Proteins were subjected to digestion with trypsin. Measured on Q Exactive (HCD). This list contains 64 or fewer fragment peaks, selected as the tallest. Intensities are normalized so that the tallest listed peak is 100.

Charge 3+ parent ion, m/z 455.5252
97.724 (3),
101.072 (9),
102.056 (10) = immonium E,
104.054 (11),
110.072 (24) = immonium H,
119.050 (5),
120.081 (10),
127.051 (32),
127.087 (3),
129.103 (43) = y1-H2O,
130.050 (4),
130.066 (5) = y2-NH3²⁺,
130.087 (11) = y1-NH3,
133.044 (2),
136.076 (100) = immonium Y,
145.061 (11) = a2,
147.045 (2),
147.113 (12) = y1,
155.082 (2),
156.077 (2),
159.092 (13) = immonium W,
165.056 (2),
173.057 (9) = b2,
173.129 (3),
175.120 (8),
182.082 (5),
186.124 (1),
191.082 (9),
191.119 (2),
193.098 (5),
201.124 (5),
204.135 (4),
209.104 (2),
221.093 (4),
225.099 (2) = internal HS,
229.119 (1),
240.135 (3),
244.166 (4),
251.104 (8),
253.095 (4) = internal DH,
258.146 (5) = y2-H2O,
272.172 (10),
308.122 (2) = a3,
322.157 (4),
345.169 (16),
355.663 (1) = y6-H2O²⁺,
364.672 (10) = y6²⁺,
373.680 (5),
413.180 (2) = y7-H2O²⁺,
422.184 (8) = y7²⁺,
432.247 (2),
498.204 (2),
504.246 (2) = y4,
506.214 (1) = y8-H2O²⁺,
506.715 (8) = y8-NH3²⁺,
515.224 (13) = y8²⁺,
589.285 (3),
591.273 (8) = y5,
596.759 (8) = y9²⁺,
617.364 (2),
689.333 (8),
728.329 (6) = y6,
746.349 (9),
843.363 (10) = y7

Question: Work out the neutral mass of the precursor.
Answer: It comes to 1363.554 Da, via (m/z − 1.00728) × 3.

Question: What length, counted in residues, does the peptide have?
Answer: The peptide has 11 residues.

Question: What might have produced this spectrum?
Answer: GDYWDHSNNEK
Confidence in the match: confident

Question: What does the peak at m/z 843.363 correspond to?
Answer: At m/z 843.363: y7, corresponding to the last 7 residues (DHSNNEK), charge 1+.

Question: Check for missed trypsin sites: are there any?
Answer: No.